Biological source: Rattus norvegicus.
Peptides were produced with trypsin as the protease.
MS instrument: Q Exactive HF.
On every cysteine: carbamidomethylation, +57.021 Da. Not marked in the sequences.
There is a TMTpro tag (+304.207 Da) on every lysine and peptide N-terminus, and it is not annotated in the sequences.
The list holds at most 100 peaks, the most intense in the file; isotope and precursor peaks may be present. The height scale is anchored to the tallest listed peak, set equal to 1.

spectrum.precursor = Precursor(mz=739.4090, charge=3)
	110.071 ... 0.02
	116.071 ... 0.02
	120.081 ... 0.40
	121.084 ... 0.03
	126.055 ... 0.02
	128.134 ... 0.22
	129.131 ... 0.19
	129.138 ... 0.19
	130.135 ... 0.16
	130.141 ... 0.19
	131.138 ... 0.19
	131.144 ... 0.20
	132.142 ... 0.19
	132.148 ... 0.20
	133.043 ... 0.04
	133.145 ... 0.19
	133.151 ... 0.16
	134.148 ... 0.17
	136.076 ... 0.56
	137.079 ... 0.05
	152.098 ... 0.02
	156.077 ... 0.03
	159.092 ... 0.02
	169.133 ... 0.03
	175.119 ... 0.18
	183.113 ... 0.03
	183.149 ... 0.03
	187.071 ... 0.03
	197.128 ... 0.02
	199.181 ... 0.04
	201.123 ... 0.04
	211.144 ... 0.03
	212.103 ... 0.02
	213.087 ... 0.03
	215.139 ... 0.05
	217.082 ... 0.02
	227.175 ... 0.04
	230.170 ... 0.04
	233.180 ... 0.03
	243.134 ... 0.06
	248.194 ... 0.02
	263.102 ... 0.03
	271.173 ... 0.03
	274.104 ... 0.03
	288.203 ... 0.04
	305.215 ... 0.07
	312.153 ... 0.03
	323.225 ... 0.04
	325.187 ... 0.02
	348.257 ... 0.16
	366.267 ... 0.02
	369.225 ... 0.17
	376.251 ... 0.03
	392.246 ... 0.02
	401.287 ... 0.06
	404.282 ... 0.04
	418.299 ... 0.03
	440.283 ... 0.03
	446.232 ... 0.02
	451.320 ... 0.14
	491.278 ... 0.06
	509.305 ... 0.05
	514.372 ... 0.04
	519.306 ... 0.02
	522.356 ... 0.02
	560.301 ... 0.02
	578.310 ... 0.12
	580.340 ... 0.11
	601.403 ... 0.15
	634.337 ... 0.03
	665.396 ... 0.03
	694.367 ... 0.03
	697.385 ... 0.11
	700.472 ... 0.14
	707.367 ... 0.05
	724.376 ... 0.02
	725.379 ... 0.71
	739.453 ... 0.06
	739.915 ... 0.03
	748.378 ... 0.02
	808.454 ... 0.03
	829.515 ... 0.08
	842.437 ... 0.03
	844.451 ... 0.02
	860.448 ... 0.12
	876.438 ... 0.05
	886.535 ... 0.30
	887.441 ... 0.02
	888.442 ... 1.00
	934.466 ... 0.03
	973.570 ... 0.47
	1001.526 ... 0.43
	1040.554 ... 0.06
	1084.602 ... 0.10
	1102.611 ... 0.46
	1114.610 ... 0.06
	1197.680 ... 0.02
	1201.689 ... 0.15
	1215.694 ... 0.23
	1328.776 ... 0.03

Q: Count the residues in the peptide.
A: 17 residues in total.

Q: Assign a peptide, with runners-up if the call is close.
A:
#1 ADSFYIIESGEVSILIR 0.99

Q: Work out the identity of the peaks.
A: 175.119 y1 +R, 288.203 y2 +I, 401.287 y3 +L, 514.372 y4 +I, 601.403 y5 +S, 700.472 y6 +V, 829.515 y7 +E, 886.535 y8 +G, 973.570 y9 +S, 1102.611 y10 +E, 1215.694 y11 +I, 1328.776 y12 +I, 376.251 b1 +A, 491.278 b2 +D, 578.310 b3 +S, 725.379 b4 +F, 888.442 b5 +Y, 1001.526 b6 +I, 1114.610 b7 +I, 271.173 y2-NH3, 1084.602 y10-H2O, 1197.680 y11-H2O, 560.301 b3-H2O, 707.367 b4-H2O, 348.257 a1, 697.385 a4, 860.448 a5, 183.113 internal SI-H2O, 187.071 internal GE, 199.181 internal II-CO, 201.123 internal SI, 215.139 internal IE-CO, 217.082 internal ES, 227.175 internal II, 243.134 internal IE, 274.104 internal ESG, 120.081 immonium F, 136.076 immonium Y, 305.215 cleaved tag, 128.134 reporter ion, 129.131 reporter ion, 129.138 reporter ion, 130.135 reporter ion, 130.141 reporter ion, 131.138 reporter ion, 131.144 reporter ion, 132.142 reporter ion, 132.148 reporter ion, 133.145 reporter ion, 133.151 reporter ion, 134.148 reporter ion, 121.084 immonium F M+1, 137.079 immonium Y M+1